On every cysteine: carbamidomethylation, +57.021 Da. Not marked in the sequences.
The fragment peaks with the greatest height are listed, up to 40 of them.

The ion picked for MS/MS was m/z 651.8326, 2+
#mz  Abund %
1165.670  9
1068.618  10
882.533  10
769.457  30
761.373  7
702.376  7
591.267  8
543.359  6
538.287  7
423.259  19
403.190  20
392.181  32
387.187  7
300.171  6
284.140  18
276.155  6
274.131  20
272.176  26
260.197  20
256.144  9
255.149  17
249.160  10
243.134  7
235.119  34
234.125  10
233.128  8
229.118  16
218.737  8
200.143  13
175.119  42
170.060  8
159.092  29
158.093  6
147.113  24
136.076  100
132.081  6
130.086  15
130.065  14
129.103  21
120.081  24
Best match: WLELGLADEEK 99%
Calculated mass: 1301.6503 Da; Intensity explained: 22%; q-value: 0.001; Measured neutral mass: 1301.651 Da
Fragment ions: 129.103 -> y1-H2O; 130.086 -> y1-NH3; 147.113 -> y1; 159.092 -> imm W; 272.176 -> a2; 276.155 -> y2; 300.171 -> b2; 387.187 -> y3-H2O; 591.267 -> y5; 761.373 -> y7
Further peaks fit a co-eluting peptide: HPWLPEALALR/2 at m/z 651.87, with 175.119 -> y1; 235.119 -> b2; 543.359 -> y5; 769.457 -> y7; 1068.618 -> y9; 1165.670 -> y10

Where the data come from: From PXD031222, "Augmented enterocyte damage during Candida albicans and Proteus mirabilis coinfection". The study's record names Candida albicans and Proteus mirabilis HI4320. The study asks why coinfection of enterocytes with Candida albicans and Proteus mirabilis causes more host cell damage than either microbe alone. For proteomics, P. mirabilis was grown in plain cell culture medium (KBM) or in Candida-conditioned KBM (CCM) for 5 h. Bacterial pellets (proteome) and supernatants (secretome) were analysed to compare hemolysin HpmA abundance. Experimental condition: strain: HI4320; medium: KBM cell culture medium; treatment: none (unconditioned medium); time: 5 h. Digestion of the proteins employed trypsin. Tandem mass spectra were obtained on Q Exactive HF.